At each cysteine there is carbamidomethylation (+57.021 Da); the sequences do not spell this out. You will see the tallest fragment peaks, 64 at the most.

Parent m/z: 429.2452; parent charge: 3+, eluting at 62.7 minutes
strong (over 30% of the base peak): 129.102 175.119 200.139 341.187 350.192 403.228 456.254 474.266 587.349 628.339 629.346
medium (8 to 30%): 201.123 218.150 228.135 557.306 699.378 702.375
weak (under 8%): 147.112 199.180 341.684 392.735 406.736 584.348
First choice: RLADKDLALDR
ID confidence: firm, 99%
Modifications: none; Monoisotopic mass: 1284.7150 Da; Share of listed intensity explained: 56%; Protein: Glycine dehydrogenase (decarboxylating) 1 (gcvP1, Q88P65); Location: 489-499; Protein's organism: Pseudomonas putida; Stretches of unproven order: R1-D4, L9-D10
Peak labels: 175.119 (y1) | 403.228 (y3) | 474.266 (y4) | 587.349 (y5) | 702.375 (y6) | 456.254 (b4) | 584.348 (b5) | 699.378 (b6) | 350.192 (b6++) | 406.736 (b7++) | 341.187 (b6-H2O++)

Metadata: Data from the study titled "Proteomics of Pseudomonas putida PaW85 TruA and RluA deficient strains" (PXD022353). Origin (species): Pseudomonas putida KT2440. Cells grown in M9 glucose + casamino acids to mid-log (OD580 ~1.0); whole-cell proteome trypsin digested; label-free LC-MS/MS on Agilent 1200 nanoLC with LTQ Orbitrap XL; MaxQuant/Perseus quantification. Sample details: strain: PaW85 (KT2440 isogenic); material: whole cells; genotype: wild type; medium: M9 glucose + casamino acids; time: mid-log phase. Digest: trypsin. Spectra from LTQ Orbitrap XL.